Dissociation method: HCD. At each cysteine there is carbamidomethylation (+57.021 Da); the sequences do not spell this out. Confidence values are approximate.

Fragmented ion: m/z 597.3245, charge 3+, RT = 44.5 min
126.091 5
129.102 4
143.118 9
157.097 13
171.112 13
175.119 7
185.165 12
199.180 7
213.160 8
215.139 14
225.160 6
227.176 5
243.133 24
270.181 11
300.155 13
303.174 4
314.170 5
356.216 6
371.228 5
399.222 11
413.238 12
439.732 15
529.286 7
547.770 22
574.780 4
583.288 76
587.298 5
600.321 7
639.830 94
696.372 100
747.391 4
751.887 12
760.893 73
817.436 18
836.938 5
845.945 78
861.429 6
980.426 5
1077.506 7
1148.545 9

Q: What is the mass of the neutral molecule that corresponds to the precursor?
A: 1788.952 Da, i.e. (m/z − 1.00728) × 3.

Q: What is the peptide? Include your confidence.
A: VGLELIASEN(+0.98)FASRAVL - 90%

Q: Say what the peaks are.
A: y13 2+ 696.372, y12 2+ 639.830, y16 2+ 845.945, y11 2+ 583.288, y14 2+ 760.893, int. LE 243.133, y10 2+ 547.770, y15 2+ 817.436, y8 2+ 439.732, int. LE-CO 215.139, int. GLE 300.155, b2 157.097, int. GL 171.112, y14-H2O 2+ 751.887, int. GLEL 413.238, b3 270.181, b4 399.222, int. GL-CO 143.118, y11-NH3 1148.545, y2-H2O 213.160, y10-NH3 1077.506, int. LEL 356.216, y8-NH3 861.429, y16-H2O 2+ 836.938, y11-NH3 2+ 574.780, a2 129.102

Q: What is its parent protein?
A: Serine hydroxymethyltransferase, cytosolic (SHMT1, P34896), residues 46 to 62.